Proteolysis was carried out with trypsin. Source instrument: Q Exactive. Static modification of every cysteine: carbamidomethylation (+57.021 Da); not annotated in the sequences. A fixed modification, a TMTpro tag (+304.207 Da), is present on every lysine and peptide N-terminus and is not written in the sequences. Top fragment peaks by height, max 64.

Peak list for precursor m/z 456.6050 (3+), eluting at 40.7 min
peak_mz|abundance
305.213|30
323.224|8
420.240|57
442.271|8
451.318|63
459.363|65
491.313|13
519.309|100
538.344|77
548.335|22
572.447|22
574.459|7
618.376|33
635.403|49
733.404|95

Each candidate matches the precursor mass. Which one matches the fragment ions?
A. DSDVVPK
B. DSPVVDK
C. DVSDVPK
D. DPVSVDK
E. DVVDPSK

E fits best. Matched fragment ions of the b and y series: 2 for A, 2 for B, 3 for C, 2 for D and 6 for E.

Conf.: very strong
Peak assignments: 519.309 [b2], 733.404 [b4], 451.318 [y1], 420.240 [b1], 635.403 [y3], 618.376 [b3], 305.213 [cleaved tag], 491.313 [a2]